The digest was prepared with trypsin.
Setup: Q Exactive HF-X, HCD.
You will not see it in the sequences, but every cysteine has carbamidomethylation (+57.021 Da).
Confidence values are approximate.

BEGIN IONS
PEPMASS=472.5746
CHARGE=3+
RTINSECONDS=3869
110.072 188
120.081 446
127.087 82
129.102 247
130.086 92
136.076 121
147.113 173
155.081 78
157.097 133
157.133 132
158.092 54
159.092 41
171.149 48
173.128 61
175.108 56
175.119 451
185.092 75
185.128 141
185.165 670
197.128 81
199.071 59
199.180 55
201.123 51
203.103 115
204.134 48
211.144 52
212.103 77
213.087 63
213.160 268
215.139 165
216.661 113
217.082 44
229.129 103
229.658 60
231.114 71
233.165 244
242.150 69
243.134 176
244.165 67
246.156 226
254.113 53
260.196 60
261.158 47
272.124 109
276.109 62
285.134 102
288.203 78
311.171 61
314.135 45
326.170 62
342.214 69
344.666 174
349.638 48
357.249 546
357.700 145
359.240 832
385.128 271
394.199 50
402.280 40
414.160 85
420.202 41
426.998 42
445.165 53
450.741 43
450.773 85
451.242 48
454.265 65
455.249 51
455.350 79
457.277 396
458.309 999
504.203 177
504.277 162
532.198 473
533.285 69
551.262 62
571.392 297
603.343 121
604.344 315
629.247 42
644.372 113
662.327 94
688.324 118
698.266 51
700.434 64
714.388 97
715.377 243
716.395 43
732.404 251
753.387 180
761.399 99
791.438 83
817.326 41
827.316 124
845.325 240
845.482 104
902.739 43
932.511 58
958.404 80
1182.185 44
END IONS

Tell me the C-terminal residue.
R (arginine).

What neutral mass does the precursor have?
That works out to 1414.702 Da: (m/z − 1.00728) × 3.

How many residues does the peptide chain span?
Peptide length = 12 residues.

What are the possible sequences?
SCHFPSEIVIAR, 99%

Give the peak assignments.
Imm-H = 110.072, Imm-F = 120.081, y1-NH3 = 158.092, y1 = 175.119, y2-NH3 = 229.129, y4^2 = 229.658, y2 = 246.156, internal-PSE = 314.135, y3-NH3 = 342.214, b6-H2O^2 = 349.638, y3 = 359.240, b3 = 385.128, b7-H2O^2 = 414.160, internal-CHF = 445.165, y4 = 458.309, a4 = 504.203, b4 = 532.198, y5 = 571.392, b5 = 629.247, b6-H2O = 698.266, y6 = 700.434, a7 = 817.326, b7-H2O = 827.316, b7 = 845.325, b8 = 958.404
Likely also present: VLQFPNVK/2 at m/z 472.78, with y1 = 147.113, b2 = 213.160, y4 = 457.277, y5 = 604.344, y6 = 732.404, y7 = 845.482